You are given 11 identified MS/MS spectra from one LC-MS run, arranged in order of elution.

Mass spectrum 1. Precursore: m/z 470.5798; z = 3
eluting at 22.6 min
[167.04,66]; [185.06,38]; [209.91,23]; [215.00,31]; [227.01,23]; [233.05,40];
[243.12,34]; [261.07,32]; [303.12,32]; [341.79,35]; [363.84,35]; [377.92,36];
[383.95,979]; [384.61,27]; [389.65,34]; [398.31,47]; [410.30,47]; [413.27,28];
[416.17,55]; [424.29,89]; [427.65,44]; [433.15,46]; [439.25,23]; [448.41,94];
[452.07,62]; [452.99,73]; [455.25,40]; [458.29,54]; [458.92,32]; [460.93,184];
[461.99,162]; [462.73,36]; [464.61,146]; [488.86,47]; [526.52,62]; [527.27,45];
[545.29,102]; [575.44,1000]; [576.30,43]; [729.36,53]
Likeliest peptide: EMPEKLHELQR (confident, 99%)
Taxon: Mycobacterium tuberculosis
Order not shown by the fragments: E1-M2, P3-L6, Q10-R11
Assignments: y9++ (575.44), y9+++ (383.95), precursor-H2O+++ (464.61), y4+ (545.29), b7-H2O++ (424.29), y3+ (416.17), a2+ (233.05), y5++ (341.79), b2-H2O+ (243.12), y2+ (303.12), b2+ (261.07)

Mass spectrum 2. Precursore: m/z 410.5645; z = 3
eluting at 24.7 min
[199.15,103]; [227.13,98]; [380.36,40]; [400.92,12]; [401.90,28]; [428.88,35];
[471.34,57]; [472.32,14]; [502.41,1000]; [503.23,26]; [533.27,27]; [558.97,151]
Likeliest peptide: ILFNRDPAQR (probable, 90%)
Taxon: Mycobacterium tuberculosis
Order not shown by the fragments: F3-D6, P7-R10
Assignments: y8++ (502.41), y9++ (558.97), a2+ (199.15), b2+ (227.13), b6++ (380.36)

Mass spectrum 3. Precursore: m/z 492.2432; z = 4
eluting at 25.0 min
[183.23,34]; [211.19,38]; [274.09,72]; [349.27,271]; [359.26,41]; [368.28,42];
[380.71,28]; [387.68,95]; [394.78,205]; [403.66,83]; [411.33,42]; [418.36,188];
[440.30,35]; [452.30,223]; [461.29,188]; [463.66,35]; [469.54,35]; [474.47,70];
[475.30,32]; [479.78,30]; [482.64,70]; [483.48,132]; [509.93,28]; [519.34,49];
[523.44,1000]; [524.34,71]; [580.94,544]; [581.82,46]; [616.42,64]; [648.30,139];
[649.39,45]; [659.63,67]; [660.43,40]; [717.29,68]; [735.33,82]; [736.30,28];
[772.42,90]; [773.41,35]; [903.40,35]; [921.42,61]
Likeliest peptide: HFYAESADPLPAGAHQVR (probable, 90%)
Taxon: Mycobacterium tuberculosis
Order not shown by the fragments: H1-A4, P11-Q16, V17-R18
Assignments: y10++ (523.44), y11++ (580.94), y10+++ (349.27), b8-H2O++ (452.30), b7-H2O++ (394.78), y8++ (418.36), b8++ (461.29), b5+ (648.30), y14+++ (483.48), y11+++ (387.68), b7++ (403.66), b6+ (735.33), y2+ (274.09), b6-H2O+ (717.29), y12++ (616.42), b8+ (921.42), b4+ (519.34), b6++ (368.28), b8-H2O+ (903.40), b6+ 13C (736.30), b9++ (509.93)

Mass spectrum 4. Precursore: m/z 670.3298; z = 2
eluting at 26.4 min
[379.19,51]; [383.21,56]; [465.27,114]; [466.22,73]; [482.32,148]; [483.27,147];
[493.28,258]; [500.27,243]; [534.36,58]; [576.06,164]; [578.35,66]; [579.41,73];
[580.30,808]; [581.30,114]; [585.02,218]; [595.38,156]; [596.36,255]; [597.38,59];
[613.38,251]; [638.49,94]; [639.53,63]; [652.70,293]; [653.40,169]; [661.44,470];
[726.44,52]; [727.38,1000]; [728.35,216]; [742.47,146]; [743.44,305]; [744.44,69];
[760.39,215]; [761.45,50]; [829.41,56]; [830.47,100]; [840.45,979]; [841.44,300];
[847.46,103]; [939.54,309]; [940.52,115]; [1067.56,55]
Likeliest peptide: GNTQVLFSNM(ox)GR (confident, 99%)
Taxon: Mycobacterium tuberculosis
Order not shown by the fragments: G1-N2, M10-R12
Assignments: y6+ (727.38), y7+ (840.45), y5+ (580.30), precursor-H2O++ (661.44), y8+ (939.54), b7-NH3+ (743.44), y7+ 13C (841.44), y4+ (493.28), b6-NH3+ (596.36), b6+ (613.38), b5+ (500.27), y10++ (585.02), y6+ 13C (728.35), b7+ (760.39), b6-H2O+ (595.38), b5-H2O+ (482.32), b7-H2O+ (742.47), y8+ 13C (940.52), y5+ 13C (581.30), b8+ (847.46), b8-NH3+ (830.47), b7-NH3+ 13C (744.44), b6-NH3+ 13C (597.38), y9++ (534.36), b4-H2O+ (383.21), b8-H2O+ (829.41), y9+ (1067.56), y3+ (379.19), b7+ 13C (761.45)

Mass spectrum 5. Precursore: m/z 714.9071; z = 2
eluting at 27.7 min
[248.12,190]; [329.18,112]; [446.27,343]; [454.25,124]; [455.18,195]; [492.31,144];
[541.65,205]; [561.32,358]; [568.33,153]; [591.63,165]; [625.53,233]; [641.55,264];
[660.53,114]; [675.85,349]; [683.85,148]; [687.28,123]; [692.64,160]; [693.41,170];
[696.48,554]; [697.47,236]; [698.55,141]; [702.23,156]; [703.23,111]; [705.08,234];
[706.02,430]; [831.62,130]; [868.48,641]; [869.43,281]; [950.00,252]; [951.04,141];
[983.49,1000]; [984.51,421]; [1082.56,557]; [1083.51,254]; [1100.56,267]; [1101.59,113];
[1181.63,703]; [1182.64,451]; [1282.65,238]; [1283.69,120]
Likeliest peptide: ATRPLTIDDVVTK (confident, 99%)
Order not shown by the fragments: A1-R3, P4-D8
Assignments: b9+ (983.49), b11+ (1181.63), b8+ (868.48), b10+ (1082.56), b11+ 13C (1182.64), precursor-H2O++ (706.02), b9+ 13C (984.51), y5+ (561.32), y4+ (446.27), b8+ 13C (869.43), y10+ (1100.56), b10+ 13C (1083.51), b12+ (1282.65), y2+ (248.12), b9++ (492.31), b12+ 13C (1283.69), y10+ 13C (1101.59), b3+ (329.18)

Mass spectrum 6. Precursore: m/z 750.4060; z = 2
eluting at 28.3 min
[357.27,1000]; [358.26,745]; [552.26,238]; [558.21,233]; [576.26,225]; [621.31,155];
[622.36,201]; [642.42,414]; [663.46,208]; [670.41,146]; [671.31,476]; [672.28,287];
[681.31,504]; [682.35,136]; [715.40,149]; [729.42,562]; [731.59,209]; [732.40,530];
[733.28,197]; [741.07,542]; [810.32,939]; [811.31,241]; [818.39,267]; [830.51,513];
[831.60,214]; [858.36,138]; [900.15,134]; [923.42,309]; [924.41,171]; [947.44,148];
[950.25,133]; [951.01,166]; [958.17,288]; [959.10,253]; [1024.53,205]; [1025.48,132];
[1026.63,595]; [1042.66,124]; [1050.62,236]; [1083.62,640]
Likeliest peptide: SSLEGPVTSPTGIVR (probable, 90%)
Taxon: Mycobacterium tuberculosis
Order not shown by the fragments: L3-E4, P6-V7, P10-R15
Assignments: y11+ (1083.62), y10+ (1026.63), y7+ (729.42), y8+ (830.51), y6+ (642.42), y8+ 13C (831.60), y13++ (663.46), b7+ (670.41), b9+ (858.36)

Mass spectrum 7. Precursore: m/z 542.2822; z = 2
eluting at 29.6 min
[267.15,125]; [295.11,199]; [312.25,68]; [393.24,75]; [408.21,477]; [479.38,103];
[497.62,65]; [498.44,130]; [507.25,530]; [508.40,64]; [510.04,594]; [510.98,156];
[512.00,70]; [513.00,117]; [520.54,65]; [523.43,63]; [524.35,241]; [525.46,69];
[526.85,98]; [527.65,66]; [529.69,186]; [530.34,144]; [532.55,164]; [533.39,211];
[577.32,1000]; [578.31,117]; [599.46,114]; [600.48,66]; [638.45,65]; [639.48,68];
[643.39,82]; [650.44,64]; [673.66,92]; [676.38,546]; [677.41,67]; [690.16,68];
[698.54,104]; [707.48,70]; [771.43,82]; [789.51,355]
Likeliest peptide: M(ox)FLVPSVM(ox)K (confident, 98%)
Taxon: Mycobacterium tuberculosis
Order not shown by the fragments: M1-F2, P5-S6, V7-K9
Assignments: y5+ (577.32), y6+ (676.38), b4+ (507.25), b3+ (408.21), y7+ (789.51), precursor-H2O++ (533.39), b2+ (295.11), a2+ (267.15), y5+ 13C (578.31), y7-H2O+ (771.43), y3+ (393.24), y6+ 13C (677.41), b4+ 13C (508.40)

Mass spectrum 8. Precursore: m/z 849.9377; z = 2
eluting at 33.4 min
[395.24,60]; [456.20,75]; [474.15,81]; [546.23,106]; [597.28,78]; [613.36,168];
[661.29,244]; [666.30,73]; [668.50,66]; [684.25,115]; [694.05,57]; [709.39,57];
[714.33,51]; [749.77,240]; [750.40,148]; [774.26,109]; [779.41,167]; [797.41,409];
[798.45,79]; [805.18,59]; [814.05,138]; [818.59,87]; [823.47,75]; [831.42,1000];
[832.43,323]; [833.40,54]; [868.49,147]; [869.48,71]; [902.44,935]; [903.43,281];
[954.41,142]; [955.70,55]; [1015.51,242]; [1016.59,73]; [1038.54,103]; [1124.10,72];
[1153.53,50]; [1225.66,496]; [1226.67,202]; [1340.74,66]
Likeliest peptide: SIASDPLIAGLDDQQR (confident, 99%)
Taxon: Mycobacterium tuberculosis
Order not shown by the fragments: S1-I2, P6-L7, D13-R16
Assignments: y7+ (831.42), y8+ (902.44), y11+ (1225.66), b8+ (797.41), y7+ 13C (832.43), y8+ 13C (903.43), y5+ (661.29), y9+ (1015.51), y14++ (749.77), y11+ 13C (1226.67), y11++ (613.36), b8-H2O+ (779.41), b9+ (868.49), b7+ (684.25), y6+ (774.26), y4+ (546.23), b11+ (1038.54), b5+ (474.15), b8+ 13C (798.45), b5-H2O+ (456.20), b7-H2O+ (666.30), y9+ 13C (1016.59), b9+ 13C (869.48), y12+ (1340.74), y13++ (714.33), b12+ (1153.53)

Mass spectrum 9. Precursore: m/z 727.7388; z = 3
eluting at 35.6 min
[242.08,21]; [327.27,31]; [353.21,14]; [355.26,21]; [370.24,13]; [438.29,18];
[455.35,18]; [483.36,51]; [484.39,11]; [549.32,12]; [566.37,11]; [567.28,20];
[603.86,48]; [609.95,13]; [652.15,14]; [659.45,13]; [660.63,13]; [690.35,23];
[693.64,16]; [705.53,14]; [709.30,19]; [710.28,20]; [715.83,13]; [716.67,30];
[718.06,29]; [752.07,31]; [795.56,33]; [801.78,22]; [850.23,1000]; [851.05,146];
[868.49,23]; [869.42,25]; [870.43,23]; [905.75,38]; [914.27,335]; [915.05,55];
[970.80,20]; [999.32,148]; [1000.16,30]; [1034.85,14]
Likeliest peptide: LAGLQPVAEALTGTIATDQRR (probable, 90%)
Taxon: Mycobacterium tuberculosis
Order not shown by the fragments: E9-R21
Assignments: y16++ (850.23), y17++ (914.27), y19++ (999.32), b5+ (483.36), b17-H2O++ (795.56), a4+ (327.27), y14++ (752.07), y13++ (716.67), y20+++ (690.35), y15++ (801.78), b4+ (355.26), b3+ (242.08), b5+ 13C (484.39)

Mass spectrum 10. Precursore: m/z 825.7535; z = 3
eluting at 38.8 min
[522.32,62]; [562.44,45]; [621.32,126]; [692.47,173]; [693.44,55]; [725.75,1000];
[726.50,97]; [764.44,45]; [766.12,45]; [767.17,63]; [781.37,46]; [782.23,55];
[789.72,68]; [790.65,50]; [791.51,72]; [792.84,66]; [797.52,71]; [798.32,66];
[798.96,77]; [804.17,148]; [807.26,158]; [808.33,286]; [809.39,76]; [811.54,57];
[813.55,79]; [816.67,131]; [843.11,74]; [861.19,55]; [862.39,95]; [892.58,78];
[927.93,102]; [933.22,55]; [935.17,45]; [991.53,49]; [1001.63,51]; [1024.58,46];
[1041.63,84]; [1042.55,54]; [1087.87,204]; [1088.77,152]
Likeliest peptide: VYITDDYTATGIAGTAAVAVEFAR (probable, 90%)
Taxon: Mycobacterium tuberculosis
Order not shown by the fragments: V1-A16, E21-R24
Assignments: y6+ (692.47), b16++ (807.26), y5+ (621.32), b19++ (927.93), y8+ (862.39), b18++ (892.58), b17++ (843.11), y7+ (791.51), y4+ (522.32), y6+ 13C (693.44), b9-H2O+ (1024.58)

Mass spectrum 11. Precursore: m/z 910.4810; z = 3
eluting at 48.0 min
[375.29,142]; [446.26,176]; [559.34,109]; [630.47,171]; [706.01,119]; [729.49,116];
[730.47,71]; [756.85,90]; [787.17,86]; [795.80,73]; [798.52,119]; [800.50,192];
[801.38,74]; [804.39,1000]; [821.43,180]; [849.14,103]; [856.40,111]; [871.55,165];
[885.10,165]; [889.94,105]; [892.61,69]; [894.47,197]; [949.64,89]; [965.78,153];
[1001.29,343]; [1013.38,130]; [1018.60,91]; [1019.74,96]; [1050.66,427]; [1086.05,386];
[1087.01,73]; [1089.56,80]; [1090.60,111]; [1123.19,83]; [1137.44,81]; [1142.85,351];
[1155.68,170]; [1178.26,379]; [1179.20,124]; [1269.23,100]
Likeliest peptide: EGISVDQLDVVEINEAFAAVALASIR (probable, 90%)
Taxon: Mycobacterium tuberculosis
Order not shown by the fragments: E1-V11, E12-N14, S24-R26
Assignments: b20++ (1050.66), b21++ (1086.05), b23++ (1178.26), b22++ (1142.85), y19++ or b19++ (1001.29), y8+ (800.50), y4+ (446.26), y6+ (630.47), b11+ (1155.68), y9+ (871.55), b18++ (965.78), y3+ (375.29), y7+ (729.49), b16++ (856.40), y5+ (559.34), b25-H2O++ (1269.23), y10+ (1018.60), b14++ (756.85), y11+ (1089.56), y8+ 13C (801.38), y7+ 13C (730.47)

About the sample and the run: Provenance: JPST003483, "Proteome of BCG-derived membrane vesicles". The sample derives from Mycobacterium tuberculosis variant bovis BCG. Sample conditions: strain: BCG; material: membrane vesicles; extract: SDS-PAGE in-gel tryptic digest. Protein digestion was performed with trypsin. What were the spectra measured on? LTQ Orbitrap Velos Pro. Fragment tolerance: 0.5 m/z.